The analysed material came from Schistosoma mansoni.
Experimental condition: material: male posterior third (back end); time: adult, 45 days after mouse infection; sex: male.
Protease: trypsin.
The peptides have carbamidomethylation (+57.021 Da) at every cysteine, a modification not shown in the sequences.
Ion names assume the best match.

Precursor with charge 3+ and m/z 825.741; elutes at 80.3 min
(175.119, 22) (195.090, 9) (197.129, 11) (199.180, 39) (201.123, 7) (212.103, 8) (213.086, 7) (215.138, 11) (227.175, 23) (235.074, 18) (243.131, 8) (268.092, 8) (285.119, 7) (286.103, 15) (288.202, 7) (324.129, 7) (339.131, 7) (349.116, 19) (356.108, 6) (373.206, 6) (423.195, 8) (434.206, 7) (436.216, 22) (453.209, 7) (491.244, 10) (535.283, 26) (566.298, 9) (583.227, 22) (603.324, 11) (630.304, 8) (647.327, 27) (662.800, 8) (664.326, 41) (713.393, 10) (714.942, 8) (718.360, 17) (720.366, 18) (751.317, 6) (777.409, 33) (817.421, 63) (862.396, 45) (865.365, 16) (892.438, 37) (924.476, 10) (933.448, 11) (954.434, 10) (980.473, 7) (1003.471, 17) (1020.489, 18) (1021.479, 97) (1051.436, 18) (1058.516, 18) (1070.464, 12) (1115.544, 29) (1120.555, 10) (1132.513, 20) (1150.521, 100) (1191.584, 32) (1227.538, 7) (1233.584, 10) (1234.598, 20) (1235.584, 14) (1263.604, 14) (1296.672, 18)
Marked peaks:
  195.090 b2
  212.103 b4++
  324.129 b3
  373.206 y4
  423.195 b4
  583.227 b5
  713.393 y7
  751.317 b7
  865.365 b8
  1051.436 b9
  1296.672 y13
Match: HGEVCPANWKPNSATIKPDPVAS
Confidence: highly likely, 90%
PTMs: only the fixed ones
Elemental formula: C108H167N31O34S
Calculated monoisotopic mass: 2474.2012 Da
Matched intensity: 11%
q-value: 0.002
From protein: Thioredoxin peroxidase (TPx-2, Q9Y0D3)
Protein positions: 164-186
Taxon: Schistosoma mansoni
Peptide ends: one end was not made by the enzyme